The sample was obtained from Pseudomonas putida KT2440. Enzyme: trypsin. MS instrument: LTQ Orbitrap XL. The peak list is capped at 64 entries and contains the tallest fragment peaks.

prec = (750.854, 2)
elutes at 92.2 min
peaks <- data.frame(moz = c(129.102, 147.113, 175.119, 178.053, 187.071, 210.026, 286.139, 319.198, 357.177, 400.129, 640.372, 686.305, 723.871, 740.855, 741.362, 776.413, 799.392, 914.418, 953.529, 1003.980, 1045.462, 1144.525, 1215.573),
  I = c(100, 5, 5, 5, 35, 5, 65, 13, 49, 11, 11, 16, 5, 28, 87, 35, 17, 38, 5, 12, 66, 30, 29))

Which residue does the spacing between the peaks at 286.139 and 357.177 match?
Measured gap 71.038 versus residue mass 71.037: a match to alanine (A).

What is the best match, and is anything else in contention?
GEVAVMDIHDETGK, 0.99

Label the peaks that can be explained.
129.102	y1-H2O
1045.462	y9
286.139	b3
357.177	b4
914.418	y8
187.071	b2
1144.525	y10
1215.573	y11
799.392	y7
686.305	y6
147.113	y1

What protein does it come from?
DNA-directed RNA polymerase subunit beta (rpoB, Q88QP2), residues 252 to 265.

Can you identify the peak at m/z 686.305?
Identity of m/z 686.305: y6 - the last 6 residues (HDETGK), charge 1+.

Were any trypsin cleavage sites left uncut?
Count: 0.

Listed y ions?
y1, y6, y7, y8, y9, y10 and y11.